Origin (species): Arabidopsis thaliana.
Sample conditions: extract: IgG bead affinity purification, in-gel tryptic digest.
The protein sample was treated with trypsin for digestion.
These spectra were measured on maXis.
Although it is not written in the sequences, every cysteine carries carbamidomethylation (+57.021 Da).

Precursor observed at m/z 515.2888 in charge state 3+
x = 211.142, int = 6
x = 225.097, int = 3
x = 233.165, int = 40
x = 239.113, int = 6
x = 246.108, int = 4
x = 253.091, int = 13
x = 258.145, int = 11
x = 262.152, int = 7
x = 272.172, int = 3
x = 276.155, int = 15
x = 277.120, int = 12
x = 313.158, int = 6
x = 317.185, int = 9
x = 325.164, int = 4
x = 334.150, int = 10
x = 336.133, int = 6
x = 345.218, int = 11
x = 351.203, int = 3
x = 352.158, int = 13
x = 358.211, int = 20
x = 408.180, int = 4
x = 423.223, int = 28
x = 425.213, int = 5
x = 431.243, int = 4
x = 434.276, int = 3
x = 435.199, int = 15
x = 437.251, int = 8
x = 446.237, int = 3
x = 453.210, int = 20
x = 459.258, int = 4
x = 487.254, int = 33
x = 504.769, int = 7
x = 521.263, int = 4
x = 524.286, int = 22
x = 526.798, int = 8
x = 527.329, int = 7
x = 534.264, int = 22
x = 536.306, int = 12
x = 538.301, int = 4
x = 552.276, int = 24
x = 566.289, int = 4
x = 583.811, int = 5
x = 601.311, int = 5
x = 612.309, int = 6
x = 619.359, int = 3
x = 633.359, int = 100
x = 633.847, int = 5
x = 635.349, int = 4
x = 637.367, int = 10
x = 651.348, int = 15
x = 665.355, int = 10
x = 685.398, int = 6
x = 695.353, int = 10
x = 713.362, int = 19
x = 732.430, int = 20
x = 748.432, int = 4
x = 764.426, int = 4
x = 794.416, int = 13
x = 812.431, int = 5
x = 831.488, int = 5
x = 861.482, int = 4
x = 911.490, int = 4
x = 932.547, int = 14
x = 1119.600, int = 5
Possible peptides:
- FLVDHTVVPLFEK (prob. 99%)
Chemical formula: C75H114N16O19
Monoisotopic mass: 1542.8446 Da
Precursor mass error: -0.0 ppm
Cleavages seen: 7 of 12
Order not shown by the fragments: F1-H5, E12-K13
Fragment ions:
211.142 internal PL
225.097 internal DH-CO
233.165 a2
239.113 internal HT
253.091 internal DH
258.145 y2-H2O
276.155 y2
277.120 internal FE
317.185 y5++
352.158 internal VDH
358.211 internal PLF
423.223 y3
437.251 internal HTVV
453.210 internal VDHT
487.254 internal PLFE
526.798 y9-NH3++
536.306 y4
583.811 y10-H2O++
612.309 b5
633.359 y5
633.847 y11-NH3++
695.353 b6-H2O
713.362 b6
732.430 y6
794.416 b7-H2O
812.431 b7
831.488 y7
911.490 b8
932.547 y8